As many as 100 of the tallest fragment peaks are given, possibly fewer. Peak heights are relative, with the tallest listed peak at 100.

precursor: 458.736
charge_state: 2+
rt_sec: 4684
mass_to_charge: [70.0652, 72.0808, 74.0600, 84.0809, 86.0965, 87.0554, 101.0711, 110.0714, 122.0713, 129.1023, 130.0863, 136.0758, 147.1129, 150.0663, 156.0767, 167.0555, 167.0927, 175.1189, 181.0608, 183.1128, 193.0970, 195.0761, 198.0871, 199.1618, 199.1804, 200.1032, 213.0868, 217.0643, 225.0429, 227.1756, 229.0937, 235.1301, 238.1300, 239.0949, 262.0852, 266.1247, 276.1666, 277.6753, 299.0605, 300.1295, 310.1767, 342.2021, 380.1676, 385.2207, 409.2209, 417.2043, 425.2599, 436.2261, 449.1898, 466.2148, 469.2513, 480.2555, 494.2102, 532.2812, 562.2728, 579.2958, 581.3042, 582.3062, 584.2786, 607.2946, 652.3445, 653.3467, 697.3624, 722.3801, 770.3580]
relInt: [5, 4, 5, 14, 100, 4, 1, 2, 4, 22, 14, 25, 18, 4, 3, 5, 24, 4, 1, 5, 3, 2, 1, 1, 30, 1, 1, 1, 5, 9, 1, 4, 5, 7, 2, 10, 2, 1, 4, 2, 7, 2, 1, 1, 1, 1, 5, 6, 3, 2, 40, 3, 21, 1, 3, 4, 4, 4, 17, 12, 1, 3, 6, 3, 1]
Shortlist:
1. (cam)-HANNLYK: 65%
2. H(cam)ANNLYK: 25%
Source protein: 2,3,4,5-tetrahydropyridine-2,6-dicarboxylate N-succinyltransferase (dapD, O25343); Location: 358-364; Organism: Helicobacter pylori; Neutral mass: 915.457 Da
Fragment assignments under the best match:
84.08  imm. K-NH3
86.10  imm. L/I
87.06  imm. N
110.07  imm. H
129.10  y1-H2O
130.09  y1-NH3
136.08  imm. Y
147.11  y1
167.09  a1
229.09  internal NN
238.13  a2
239.09  b4-NH3++
266.12  b2
300.13  internal ANN
310.18  y2
380.17  b3
466.21  a4
494.21  b4
579.30  a5
607.29  b5
722.38  y6
770.36  b6

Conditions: Conditions of this sample: organism: Helicobacter pylori. Proteins were digested with trypsin.